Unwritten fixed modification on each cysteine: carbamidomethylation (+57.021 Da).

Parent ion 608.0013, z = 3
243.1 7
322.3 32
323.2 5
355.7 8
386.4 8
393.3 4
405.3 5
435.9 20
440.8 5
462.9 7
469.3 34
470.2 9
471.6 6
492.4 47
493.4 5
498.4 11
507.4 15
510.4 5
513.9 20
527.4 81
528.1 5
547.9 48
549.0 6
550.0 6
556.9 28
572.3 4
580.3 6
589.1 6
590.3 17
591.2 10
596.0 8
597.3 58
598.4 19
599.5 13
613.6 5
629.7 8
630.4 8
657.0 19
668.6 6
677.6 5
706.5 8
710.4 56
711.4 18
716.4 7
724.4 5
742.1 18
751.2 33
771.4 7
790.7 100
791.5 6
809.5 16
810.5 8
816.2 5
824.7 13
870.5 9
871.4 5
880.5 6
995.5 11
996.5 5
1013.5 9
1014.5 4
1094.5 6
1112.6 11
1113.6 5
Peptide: ELPAVDVFAAVIQFFR
Estimated probability: 0.99
Calculated mass: 1820.9825 Da
Explained intensity: 67%
Backbone bonds with an ion: 11 of 15
Neutral mass: 1820.982 Da
Annotation: 243.1 is b2 | 322.3 is y2 | 355.7 is y5++ | 393.3 is b4-H2O | 405.3 is y6++ | 440.8 is y7++ | 462.9 is b9-H2O++ | 469.3 is y3 | 470.2 is y3 iso1 | 498.4 is b10-H2O++ | 507.4 is b10++ | 510.4 is b5 | 547.9 is b11-H2O++ | 550.0 is y9++ | 556.9 is b11++ | 580.3 is y4-NH3 | 597.3 is y4 | 598.4 is y4 iso1 | 613.6 is b12++ | 657.0 is y11++ | 677.6 is b13++ | 706.5 is y12++ | 710.4 is y5 | 711.4 is y5 iso1 | 724.4 is b7 | 742.1 is y13++ or b14-H2O++ | 751.2 is b14++ | 790.7 is y14++ | 809.5 is y6 | 810.5 is y6 iso1 | 824.7 is b15++ | 880.5 is y7 | 995.5 is b10-H2O | 996.5 is b10-H2O iso1 | 1013.5 is b10 | 1014.5 is b10 iso1 | 1112.6 is b11 | 1113.6 is b11 iso1

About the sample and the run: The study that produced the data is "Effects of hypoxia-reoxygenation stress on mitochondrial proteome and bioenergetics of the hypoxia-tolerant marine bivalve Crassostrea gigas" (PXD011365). The sample was taken from Magallana gigas. Conditions of this sample: material: gill mitochondria; extract: phosphoprotein-enriched mitochondrial proteins. Enzymatic digestion was performed using trypsin. Fragment tolerance: 0.5 m/z.